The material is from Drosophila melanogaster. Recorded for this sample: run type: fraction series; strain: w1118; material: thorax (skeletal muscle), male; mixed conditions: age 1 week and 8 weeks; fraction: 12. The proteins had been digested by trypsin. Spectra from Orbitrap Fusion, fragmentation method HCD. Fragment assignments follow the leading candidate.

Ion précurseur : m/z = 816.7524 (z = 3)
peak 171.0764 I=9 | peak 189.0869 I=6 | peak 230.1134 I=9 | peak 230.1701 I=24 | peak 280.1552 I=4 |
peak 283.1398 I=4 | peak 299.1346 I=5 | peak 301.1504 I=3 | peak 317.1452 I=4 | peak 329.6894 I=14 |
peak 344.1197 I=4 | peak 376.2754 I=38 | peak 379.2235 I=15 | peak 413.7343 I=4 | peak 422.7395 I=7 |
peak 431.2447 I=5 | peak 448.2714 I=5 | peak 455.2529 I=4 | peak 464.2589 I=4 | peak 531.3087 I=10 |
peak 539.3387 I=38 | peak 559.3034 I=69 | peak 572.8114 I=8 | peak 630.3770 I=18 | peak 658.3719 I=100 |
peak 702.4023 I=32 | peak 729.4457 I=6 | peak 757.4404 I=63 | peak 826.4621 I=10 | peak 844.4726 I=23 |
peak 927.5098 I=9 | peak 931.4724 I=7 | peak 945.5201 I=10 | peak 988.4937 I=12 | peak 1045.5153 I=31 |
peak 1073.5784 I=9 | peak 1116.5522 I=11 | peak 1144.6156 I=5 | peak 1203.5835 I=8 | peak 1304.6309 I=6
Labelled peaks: y1+ +K[+229.1629] = 376.2754; y2+ +Y = 539.3387; y3+ +Y = 702.4023; y5+ +ND = 931.4724; y6+ +G = 988.4937; y7+ +G = 1045.5153; y8+ +A = 1116.5522; y9+ +S = 1203.5835; y10+ +T = 1304.6309; b3+ +[+229.1629]-SGG = 431.2447; b4+ +Q = 559.3034; b5+ +V = 658.3719; b6+ +V = 757.4404; b7+ +S = 844.4726; b8+ +T = 945.5201; b9+ +Q = 1073.5784; b10+ +A = 1144.6156; b7-H2O+ = 826.4621; b8-H2O+ = 927.5098; a4+ = 531.3087; a5+ = 630.3770; a6+ = 729.4457; int ST-H2O = 171.0764; int ST = 189.0869; int TQ = 230.1134; int TQA-H2O = 283.1398; int STQ-H2O = 299.1346; int TQA = 301.1504; int STQ = 317.1452; int GGND = 344.1197; intact tag = 230.1701
Putative IDs: {"[+229.1629]-SGGQVVSTQATSAGGNDYYK[+229.1629]": 0.99}
Modified residues: a TMT 6/10/11-plex tag on the N-terminus and a TMT 6/10/11-plex tag on K20 | Mass error: +0.8 ppm | Explained intensity: 90% | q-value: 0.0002 | Protein: Probable sodium/potassium/calcium exchanger CG1090 (CG1090, Q9VN12) | Organism: Drosophila melanogaster | Measured neutral mass: 2447.235 Da | Order not shown by the fragments: S1-G3, N16-D17